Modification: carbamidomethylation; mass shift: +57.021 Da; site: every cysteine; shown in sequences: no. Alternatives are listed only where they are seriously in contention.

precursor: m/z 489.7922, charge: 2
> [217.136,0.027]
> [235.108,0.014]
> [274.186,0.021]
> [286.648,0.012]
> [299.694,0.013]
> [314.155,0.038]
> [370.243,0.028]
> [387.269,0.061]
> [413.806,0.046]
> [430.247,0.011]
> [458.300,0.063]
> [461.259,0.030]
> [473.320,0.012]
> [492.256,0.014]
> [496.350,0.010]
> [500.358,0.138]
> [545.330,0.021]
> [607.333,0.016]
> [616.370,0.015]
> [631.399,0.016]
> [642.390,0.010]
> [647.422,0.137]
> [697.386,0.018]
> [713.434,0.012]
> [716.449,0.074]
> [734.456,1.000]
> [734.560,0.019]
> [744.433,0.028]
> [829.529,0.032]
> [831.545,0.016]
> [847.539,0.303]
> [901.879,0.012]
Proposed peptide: MLSFLLVR - secure
Elemental formula: C46H79N11O10S | Calculated monoisotopic mass: 977.5732 Da | Precursor mass error: -3.4 ppm | Measured neutral mass: 977.570 Da
What each peak is: 217.136 a2 | 235.108 int. SF | 274.186 y2 | 314.155 b3-H2O | 370.243 y3-NH3 | 387.269 y3 | 500.358 y4 | 647.422 y5 | 716.449 y6-H2O | 734.456 y6 | 829.529 y7-H2O | 847.539 y7

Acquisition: The material is from Flavobacterium johnsoniae. The digesting enzyme was trypsin. MS used: timsTOF Pro.